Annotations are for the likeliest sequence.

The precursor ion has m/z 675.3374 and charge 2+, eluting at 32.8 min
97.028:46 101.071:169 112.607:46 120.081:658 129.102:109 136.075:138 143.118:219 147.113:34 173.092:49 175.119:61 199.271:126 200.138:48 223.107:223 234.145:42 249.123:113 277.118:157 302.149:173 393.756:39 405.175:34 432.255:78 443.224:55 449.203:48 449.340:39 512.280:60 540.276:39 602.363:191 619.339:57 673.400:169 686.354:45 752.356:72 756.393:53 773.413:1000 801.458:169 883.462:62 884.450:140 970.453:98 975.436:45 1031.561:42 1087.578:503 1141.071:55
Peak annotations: 147.113 [y1 +K] | 234.145 [y2 +S] | 619.339 [y6] | 773.413 [y8 +PG] | 173.092 [b2 +AT] | 449.203 [b4 +FE] | 129.102 [y1-H2O] | 756.393 [y8-NH3] | 883.462 [y9-H2O] | 884.450 [y9-NH3] | 302.149 [b3-H2O] | 249.123 [internal TF] | 277.118 [internal FE] | 405.175 [internal FEQ] | 540.276 [internal PGGNTI] | 101.071 [Imm-Q] | 120.081 [Imm-F]
Match: ATFEQPGGNTISK (near certain, 99%)
Mods: none
Calculated monoisotopic mass: 1348.6623 Da
Precursor error: -1.5 ppm
Backbone bonds with an ion: 6 of 12
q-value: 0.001

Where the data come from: The sample under study is from Schistosoma mansoni. Experimental condition: material: esophageal fragment of adult worm; time: adult, 45 days after mouse infection. The peptides come from proteins digested with trypsin. Tandem mass spectra were obtained on Q Exactive HF.